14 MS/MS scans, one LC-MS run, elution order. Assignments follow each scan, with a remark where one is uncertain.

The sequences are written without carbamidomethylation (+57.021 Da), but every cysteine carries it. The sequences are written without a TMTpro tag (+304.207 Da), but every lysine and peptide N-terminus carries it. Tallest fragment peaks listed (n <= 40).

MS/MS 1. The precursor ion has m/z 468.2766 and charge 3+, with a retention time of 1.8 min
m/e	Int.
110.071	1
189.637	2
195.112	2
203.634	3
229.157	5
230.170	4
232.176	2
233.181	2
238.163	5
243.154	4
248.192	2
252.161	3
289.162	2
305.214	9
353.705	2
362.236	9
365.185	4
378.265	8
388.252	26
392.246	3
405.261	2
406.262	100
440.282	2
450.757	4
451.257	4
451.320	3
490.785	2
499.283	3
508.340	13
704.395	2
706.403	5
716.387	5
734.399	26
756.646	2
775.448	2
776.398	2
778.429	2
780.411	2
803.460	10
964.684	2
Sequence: TPPPSQ[Ammonia-loss]GK 0.75; else none of these 0.25
Ions assigned: y1 451.320, y2 508.340, y4 706.403, y4(2+) 353.705, y5 803.460, y6(2+) 450.757, y7(2+) 499.283, b1 406.262, a1 378.265, internal-PP 195.112, whole tag 305.214, y6(2+) M+1 451.257

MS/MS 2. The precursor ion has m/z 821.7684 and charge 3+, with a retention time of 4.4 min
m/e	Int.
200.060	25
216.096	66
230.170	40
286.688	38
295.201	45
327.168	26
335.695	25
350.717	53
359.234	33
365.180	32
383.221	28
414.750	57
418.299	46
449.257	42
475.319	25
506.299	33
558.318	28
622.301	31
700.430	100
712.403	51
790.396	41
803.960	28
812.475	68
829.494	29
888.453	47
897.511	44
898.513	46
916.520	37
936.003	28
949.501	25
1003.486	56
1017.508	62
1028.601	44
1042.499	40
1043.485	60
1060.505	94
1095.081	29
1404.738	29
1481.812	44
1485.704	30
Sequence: IGPQQSISTSVGPSASQ[Deamidated]RNSR at M+1 0.55; else IGPQQSISTSVGPSASQRN[Deamidated]SR at M+1 0.20; else none of these 0.25
Ions assigned, assuming the first: y9 1003.486, y10 1060.505, b1 418.299, b2 475.319, b4 700.430, b7 1028.601, y10-H2O 1042.499, y10-NH3 1043.485, b6-H2O 897.511, b6-H2O M+1 898.513

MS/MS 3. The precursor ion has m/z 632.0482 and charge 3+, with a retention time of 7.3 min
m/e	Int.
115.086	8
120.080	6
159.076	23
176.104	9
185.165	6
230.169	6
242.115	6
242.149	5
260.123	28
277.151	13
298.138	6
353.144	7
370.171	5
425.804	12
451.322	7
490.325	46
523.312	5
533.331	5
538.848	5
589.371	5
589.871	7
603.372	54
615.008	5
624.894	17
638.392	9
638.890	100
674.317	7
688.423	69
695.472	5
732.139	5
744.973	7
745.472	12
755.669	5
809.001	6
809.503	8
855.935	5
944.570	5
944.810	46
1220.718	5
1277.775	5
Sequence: KIEPEAVLQ[Deamidated]TR at M+1 0.80; else none of these 0.20
Ions assigned: b2(2+) 425.804, b3(2+) 490.325, b4(2+) 538.848, b5(2+) 603.372, b6(2+) 638.890, b7(2+) 688.423, b8(2+) 744.973, internal-PEA 298.138, b8(2+) M+1 745.472

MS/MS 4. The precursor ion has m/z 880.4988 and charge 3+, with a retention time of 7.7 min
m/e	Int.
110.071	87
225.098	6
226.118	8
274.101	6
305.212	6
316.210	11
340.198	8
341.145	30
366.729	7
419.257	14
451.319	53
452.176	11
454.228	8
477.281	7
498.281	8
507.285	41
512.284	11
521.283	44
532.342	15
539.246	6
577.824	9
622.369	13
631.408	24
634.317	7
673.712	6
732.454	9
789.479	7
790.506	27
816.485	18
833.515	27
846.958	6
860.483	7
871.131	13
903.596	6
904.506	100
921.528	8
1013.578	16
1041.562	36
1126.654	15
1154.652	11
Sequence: NLVTGDHIPTPQDLPQ[Deamidated]RK at M+1 0.90
Bonds covered: 11 of 17
Ions assigned: y1 451.319, y4 833.515, b1 419.257, b2 532.342, b3 631.408, b4 732.454, b5 789.479, b6 904.506, b7 1041.562, b7(2+) 521.283, b8 1154.652, b8(2+) 577.824, b13(2+) 846.958, y4-NH3 816.485, b7-H2O(2+) 512.284, a8 1126.654, internal-PQ 226.118, internal-TGD 274.101, internal-PQD 341.145, internal-PQDL 454.228, internal-PTPQD 539.246, immonium H 110.071, whole tag 305.212

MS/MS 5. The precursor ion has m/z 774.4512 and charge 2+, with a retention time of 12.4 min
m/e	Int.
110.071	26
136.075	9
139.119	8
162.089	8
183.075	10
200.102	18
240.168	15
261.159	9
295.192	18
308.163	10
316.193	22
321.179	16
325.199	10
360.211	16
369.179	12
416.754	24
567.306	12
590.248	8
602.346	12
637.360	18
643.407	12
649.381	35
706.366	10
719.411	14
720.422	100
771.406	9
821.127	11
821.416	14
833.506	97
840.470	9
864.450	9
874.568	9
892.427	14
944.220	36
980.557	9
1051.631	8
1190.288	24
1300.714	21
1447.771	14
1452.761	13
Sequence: ATTAALLLEAQAA 0.25; else none of these 0.75
Ions assigned: b4 649.381, b5 720.422, b6 833.506

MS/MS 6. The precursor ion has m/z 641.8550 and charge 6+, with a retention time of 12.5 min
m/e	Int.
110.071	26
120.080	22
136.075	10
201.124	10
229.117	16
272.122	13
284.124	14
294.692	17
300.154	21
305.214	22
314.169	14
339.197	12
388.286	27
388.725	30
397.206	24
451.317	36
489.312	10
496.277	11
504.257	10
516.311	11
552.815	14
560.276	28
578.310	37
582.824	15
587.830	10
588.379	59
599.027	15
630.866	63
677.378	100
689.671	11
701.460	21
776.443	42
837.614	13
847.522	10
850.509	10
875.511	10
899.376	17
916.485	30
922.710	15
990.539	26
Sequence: EGSVVVDLAAEAGGNFETTKPGELYIHK at M+2 0.90
Bonds covered: 10 of 27
Ions assigned: y1 451.317, y2 588.379, y2(2+) 294.692, y3 701.460, y5(2+) 489.312, y8(2+) 630.866, b3 578.310, b4 677.378, b5 776.443, b6 875.511, b7 990.539, a6 847.522, internal-DL-CO 201.124, internal-DL 229.117, internal-AAE 272.122, internal-PGE 284.124, internal-DLA 300.154, internal-VVD 314.169, internal-PGEL 397.206, immonium H 110.071, immonium F 120.080, immonium Y 136.075, whole tag 305.214

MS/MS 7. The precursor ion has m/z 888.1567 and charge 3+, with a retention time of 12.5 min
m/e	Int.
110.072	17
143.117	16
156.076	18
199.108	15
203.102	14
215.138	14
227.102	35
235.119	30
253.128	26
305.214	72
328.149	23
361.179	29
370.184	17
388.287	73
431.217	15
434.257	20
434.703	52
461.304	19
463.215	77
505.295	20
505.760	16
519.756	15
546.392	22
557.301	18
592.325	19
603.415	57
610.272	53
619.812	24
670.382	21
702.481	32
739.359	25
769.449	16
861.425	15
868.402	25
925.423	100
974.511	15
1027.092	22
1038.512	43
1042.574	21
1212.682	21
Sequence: EASM[Oxidation]EGIVTIVGLKPETTY 0.99
Precursor error: +1.9 ppm
Bonds covered: 10 of 18
Ions assigned: y5 610.272, y6 1042.574, y8 1212.682, b1 434.257, b2 505.295, b3 592.325, b4 739.359, b5 868.402, b6 925.423, b7 1038.512, b14(2+) 1027.092, b6-CH4SO 861.425, b7-CH4SO 974.511, internal-PET 328.149, internal-GLK 603.415, internal-VGLK 702.481, whole tag 305.214

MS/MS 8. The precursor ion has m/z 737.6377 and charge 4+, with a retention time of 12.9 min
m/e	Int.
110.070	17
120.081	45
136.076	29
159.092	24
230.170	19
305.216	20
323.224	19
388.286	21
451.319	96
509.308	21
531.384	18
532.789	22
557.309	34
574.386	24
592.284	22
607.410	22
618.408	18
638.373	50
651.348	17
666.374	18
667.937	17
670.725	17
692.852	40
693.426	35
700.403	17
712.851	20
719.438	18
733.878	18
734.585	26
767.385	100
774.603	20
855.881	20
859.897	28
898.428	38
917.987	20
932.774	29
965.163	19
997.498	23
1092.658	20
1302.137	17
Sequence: GFEEMVELNAGNIVSASTTNQK 0.90
Precursor error: -1.2 ppm
Bonds covered: 6 of 21
Ions assigned: y1 451.319, y3 693.426, b2 509.308, b4 767.385, b5 898.428, b6 997.498, immonium F 120.081, whole tag 305.216

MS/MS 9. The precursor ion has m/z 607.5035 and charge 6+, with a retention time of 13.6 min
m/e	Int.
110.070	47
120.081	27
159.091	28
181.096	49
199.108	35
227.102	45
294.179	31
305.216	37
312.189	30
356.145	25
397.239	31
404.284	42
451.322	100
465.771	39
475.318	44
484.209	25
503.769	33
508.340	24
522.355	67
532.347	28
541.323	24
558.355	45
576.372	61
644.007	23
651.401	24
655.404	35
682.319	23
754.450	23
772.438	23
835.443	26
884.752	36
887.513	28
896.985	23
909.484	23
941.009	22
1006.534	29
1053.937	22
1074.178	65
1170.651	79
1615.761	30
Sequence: VATPVDWKDGDSVMVLPTIPEEEAK at M+1 0.90
Bonds covered: 10 of 24
Ions assigned: y1 451.322, y2 522.355, y3 651.401, y5 909.484, y6 1006.534, y6(2+) 503.769, b1 404.284, b2 475.318, b3 576.372, b6 887.513, b11(2+) 896.985, b3-H2O 558.355, b4-H2O 655.404, internal-TP-H2O 181.096, internal-TP 199.108, internal-PE 227.102, internal-LPT-H2O 294.179, internal-LPT 312.189, internal-PEE 356.145, immonium W 159.091, whole tag 305.216

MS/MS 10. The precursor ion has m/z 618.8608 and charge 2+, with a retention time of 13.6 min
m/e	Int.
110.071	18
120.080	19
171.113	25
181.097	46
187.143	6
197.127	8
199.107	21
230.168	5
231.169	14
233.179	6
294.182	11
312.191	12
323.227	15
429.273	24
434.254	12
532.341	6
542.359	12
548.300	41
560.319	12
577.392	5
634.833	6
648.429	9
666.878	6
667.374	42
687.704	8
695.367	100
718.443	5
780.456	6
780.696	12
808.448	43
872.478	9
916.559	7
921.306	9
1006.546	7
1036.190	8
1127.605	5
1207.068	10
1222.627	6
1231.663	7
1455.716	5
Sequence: ENFIPTIV 0.95
Precursor error: -1.3 ppm
Bonds covered: 5 of 7
Ions assigned: y2 231.169, y4 429.273, y5 542.359, b1 434.254, b2 548.300, b3 695.367, b4 808.448, b6 1006.546, a3 667.374, a4 780.456, internal-PT-CO 171.113, internal-PT-H2O 181.097, internal-PT 199.107, internal-IPT-H2O 294.182, internal-IPT 312.191, immonium F 120.080

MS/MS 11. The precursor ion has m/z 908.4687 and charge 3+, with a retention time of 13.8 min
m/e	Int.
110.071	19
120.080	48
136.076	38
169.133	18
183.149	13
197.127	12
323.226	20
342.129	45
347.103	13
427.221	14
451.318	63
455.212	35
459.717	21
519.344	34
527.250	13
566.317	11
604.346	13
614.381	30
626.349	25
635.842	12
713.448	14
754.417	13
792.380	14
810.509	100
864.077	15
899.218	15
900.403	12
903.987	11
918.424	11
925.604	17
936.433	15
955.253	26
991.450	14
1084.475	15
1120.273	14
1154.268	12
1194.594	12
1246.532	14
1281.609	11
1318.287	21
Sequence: WDGEGSM[Oxidation]YVPEDLLPVYK at M+1 0.90
Bonds covered: 7 of 17
Ions assigned: y1 451.318, y2 614.381, y3 713.448, y4 810.509, b4 792.380, b6 936.433, b8 1246.532, b6-H2O 918.424, b9-CH4SO 1281.609, internal-PED 342.129, internal-PEDL 455.212, immonium Y 136.076

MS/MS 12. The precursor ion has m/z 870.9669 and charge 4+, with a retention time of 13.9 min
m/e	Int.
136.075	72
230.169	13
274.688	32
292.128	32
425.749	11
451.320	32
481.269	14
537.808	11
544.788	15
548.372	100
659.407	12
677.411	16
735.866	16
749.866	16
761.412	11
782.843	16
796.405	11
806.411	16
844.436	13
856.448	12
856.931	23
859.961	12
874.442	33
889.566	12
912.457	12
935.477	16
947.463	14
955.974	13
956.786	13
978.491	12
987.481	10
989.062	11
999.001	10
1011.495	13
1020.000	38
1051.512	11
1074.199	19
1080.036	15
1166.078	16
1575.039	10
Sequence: ERLEQLFEM[Oxidation]ADQYQYQVVLVEPK at M+1 0.90
Bonds covered: 6 of 22
Ions assigned: y1 451.320, y2 548.372, y2(2+) 274.688, y3 677.411, y5 889.566, b13(2+) 987.481, b14(2+) 1051.512, y3-H2O 659.407, immonium Y 136.075

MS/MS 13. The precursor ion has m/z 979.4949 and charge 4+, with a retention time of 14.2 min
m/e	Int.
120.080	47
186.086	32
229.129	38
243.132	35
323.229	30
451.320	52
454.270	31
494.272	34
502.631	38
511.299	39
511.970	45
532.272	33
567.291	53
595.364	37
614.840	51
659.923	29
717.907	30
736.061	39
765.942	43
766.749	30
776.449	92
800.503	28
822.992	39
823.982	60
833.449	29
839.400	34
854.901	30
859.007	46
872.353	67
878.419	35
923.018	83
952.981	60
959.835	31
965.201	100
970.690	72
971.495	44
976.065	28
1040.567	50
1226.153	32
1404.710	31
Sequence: IGTAEPDYGALYEGRN[Deamidated]PGFYVEANPMPTFK at M+1 0.40; else IGTAEPDYGALYEGRNPGFYVEAN[Deamidated]PMPTFK at M+1 0.20; else none of these 0.40
Ions assigned, assuming the first: y1 451.320, b5 776.449, immonium F 120.080

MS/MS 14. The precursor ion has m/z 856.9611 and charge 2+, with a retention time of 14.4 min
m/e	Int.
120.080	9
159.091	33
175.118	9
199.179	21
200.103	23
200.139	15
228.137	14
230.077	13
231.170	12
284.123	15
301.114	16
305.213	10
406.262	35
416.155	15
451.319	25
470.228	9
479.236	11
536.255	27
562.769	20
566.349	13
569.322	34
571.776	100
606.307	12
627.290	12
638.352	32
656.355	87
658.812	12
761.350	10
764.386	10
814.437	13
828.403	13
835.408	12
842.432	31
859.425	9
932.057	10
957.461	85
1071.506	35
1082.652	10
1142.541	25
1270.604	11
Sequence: TYSWDNAQVILV 0.50; else TYSWDNAQVLLV 0.50
Ions assigned, assuming the first: y2 231.170, b1 406.262, b2 569.322, b3 656.355, b4 842.432, b5 957.461, b6 1071.506, b7 1142.541, b8 1270.604, b3-H2O 638.352, a4 814.437, internal-AQ 200.103, internal-DN 230.077, internal-DNA 301.114, internal-WDN 416.155, immonium W 159.091, whole tag 305.213

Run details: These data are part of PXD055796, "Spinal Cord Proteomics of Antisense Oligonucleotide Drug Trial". Organism: Homo sapiens. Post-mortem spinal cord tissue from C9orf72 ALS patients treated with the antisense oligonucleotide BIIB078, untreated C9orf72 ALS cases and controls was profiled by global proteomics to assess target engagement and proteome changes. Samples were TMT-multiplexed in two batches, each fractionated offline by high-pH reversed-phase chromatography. Recorded for this sample: run type: fraction series; material: spinal cord tissue; extract: high-pH reversed-phase peptide fraction; fraction: 86. Proteins were proteolysed with trypsin. The instrument was Orbitrap Astral, and the fragmentation method was HCD.